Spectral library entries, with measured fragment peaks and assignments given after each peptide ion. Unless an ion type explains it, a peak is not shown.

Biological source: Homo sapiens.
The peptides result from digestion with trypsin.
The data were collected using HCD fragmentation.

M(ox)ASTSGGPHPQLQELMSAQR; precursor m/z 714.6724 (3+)
155.081=33 <b2-64>
175.118=12 <y1>
191.085=100 <a2>
219.080=68 <b2>
306.113=10 <b3>
349.161=10 <internal GGPH>
461.242=10 <y4>
592.285=17 <y5>
650.833=20 <y11^2>
705.376=12 <y6>
824.913=19 <y15^2>
834.409=18 <y7>
868.424=44 <y16^2>
918.948=33 <y17^2>
962.474=79 <y8>
1075.556=14 <y9>
1300.668=70 <y11>
Confidence: 0.99

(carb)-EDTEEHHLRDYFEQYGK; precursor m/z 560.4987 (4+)
110.072=34 <immonium H>
120.081=45 <immonium F>
129.103=60 <y1-18>
130.087=31 <y1-17>
136.076=68 <immonium Y>
145.061=95 <a1>
147.113=40 <y1>
173.056=100 <b1>
186.124=25 <y2-18>
187.108=9 <y2-17>
189.087=25 <internal DT-28>
199.072=28 <internal DT-18>
203.103=13 <internal TE-28>
204.135=82 <y2>
217.082=17 <internal DT>
231.097=14 <internal TE>
249.099=6 <internal EH-18>
267.109=13 <internal EH>
275.126=7 <internal HH>
288.083=8 <b2>
367.198=57 <y3>
396.151=6 <internal EEH>
477.247=14 <y4-18>
478.232=30 <y4-17>
495.257=18 <y4>
606.286=10 <y5-18>
624.300=17 <y5>
659.827=6 <y10^2>
728.354=13 <y11^2>
771.365=11 <y6>
788.367=21 <y12-17^2>
796.882=6 <y12^2>
797.385=7 <y12^2+i>
934.434=11 <y7>
Confidence: 0.99

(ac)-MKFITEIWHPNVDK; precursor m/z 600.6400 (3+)
110.071=11 <immonium H>
120.081=18 <immonium F>
129.102=12 <y1-18>
130.086=15 <y1-17>
147.113=19 <y1>
159.091=15 <immonium W>
215.139=4 <internal IT>
231.097=11 <internal TE>
233.165=32 <internal FI-28>
261.160=12 <internal FI>
262.140=14 <y2>
274.159=4 <a2>
285.127=4 <b2-17>
302.154=100 <b2>
311.171=3 <internal PNV>
324.147=4 <internal WH>
344.185=9 <y3-17>
361.209=4 <y3>
426.198=4 <internal PNVD>
449.222=41 <b3>
475.252=7 <y4>
491.251=11 <internal FITE>
554.296=3 <y5-18>
562.307=4 <b4>
572.304=95 <y5>
619.816=10 <y10^2>
676.353=3 <y11^2>
691.355=10 <y6-18>
709.362=33 <y6>
749.890=19 <y12^2>
750.388=25 <y12^2+i>
792.389=3 <b6>
895.445=36 <y7>
1008.519=12 <y8>
1137.571=8 <y9>
1238.630=19 <y10>
Confidence: 0.99